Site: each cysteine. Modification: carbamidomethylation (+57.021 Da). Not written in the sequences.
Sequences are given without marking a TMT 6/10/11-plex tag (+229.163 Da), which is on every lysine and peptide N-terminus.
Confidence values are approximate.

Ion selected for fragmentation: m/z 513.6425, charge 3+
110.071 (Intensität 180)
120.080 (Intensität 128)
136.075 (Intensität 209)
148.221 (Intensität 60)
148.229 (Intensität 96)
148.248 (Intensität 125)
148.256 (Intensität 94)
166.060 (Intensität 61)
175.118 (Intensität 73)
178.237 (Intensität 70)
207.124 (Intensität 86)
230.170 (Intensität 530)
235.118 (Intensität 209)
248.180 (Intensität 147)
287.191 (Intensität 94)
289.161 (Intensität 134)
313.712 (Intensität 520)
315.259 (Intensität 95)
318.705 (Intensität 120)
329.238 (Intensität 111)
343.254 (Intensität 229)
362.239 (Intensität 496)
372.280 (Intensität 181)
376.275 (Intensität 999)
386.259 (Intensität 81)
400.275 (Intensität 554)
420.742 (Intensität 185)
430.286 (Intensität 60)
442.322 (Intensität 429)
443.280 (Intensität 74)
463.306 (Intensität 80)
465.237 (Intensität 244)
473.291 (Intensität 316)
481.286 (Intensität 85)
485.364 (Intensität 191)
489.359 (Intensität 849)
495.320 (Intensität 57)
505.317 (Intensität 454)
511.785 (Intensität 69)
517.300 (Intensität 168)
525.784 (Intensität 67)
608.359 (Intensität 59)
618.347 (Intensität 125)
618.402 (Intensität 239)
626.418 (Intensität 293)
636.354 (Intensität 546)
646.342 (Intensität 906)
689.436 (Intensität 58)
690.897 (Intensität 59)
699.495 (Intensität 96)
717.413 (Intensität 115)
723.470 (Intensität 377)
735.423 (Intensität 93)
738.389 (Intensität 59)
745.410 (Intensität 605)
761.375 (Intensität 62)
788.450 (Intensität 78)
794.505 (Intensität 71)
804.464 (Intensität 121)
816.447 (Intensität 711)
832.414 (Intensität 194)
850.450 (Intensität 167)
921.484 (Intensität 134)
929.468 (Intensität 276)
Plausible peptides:
1. VGMEVAPHLK: 99%
Cleavages seen: 9 of 9
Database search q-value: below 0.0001
Species: Felis catus
Neutral mass: 1537.906 Da
Explained peaks:
110.071 (Intensität 180) [imm(H)]
120.080 (Intensität 128) [?]
136.075 (Intensität 209) [?]
148.221 (Intensität 60) [?]
148.229 (Intensität 96) [?]
148.248 (Intensität 125) [?]
148.256 (Intensität 94) [?]
166.060 (Intensität 61) [?]
175.118 (Intensität 73) [?]
178.237 (Intensität 70) [?]
207.124 (Intensität 86) [internal-PH-CO]
230.170 (Intensität 530) [tag ion]
235.118 (Intensität 209) [internal-PH]
248.180 (Intensität 147) [?]
287.191 (Intensität 94) [?]
289.161 (Intensität 134) [?]
313.712 (Intensität 520) [y3++]
315.259 (Intensität 95) [?]
318.705 (Intensität 120) [?]
329.238 (Intensität 111) [b1]
343.254 (Intensität 229) [?]
362.239 (Intensität 496) [y4++]
372.280 (Intensität 181) [?]
376.275 (Intensität 999) [y1]
386.259 (Intensität 81) [b2]
400.275 (Intensität 554) [?]
420.742 (Intensität 185) [?]
430.286 (Intensität 60) [?]
442.322 (Intensität 429) [?]
443.280 (Intensität 74) [?]
463.306 (Intensität 80) [?]
465.237 (Intensität 244) [?]
473.291 (Intensität 316) [?]
481.286 (Intensität 85) [?]
485.364 (Intensität 191) [?]
489.359 (Intensität 849) [y2]
495.320 (Intensität 57) [?]
505.317 (Intensität 454) [?]
511.785 (Intensität 69) [?]
517.300 (Intensität 168) [b3]
525.784 (Intensität 67) [b8++]
608.359 (Intensität 59) [?]
618.347 (Intensität 125) [a4]
618.402 (Intensität 239) [?]
626.418 (Intensität 293) [y3]
636.354 (Intensität 546) [?]
646.342 (Intensität 906) [b4]
689.436 (Intensität 58) [?]
690.897 (Intensität 59) [?]
699.495 (Intensität 96) [?]
717.413 (Intensität 115) [a5]
723.470 (Intensität 377) [y4]
735.423 (Intensität 93) [?]
738.389 (Intensität 59) [?]
745.410 (Intensität 605) [b5]
761.375 (Intensität 62) [?]
788.450 (Intensität 78) [a6]
794.505 (Intensität 71) [y5]
804.464 (Intensität 121) [?]
816.447 (Intensität 711) [b6]
832.414 (Intensität 194) [?]
850.450 (Intensität 167) [?]
921.484 (Intensität 134) [?]
929.468 (Intensität 276) [?]

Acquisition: Sample from Felis catus. Sample details: material: kidney cortex. Digestion: trypsin. Mass spectrometer used: Orbitrap Fusion Lumos.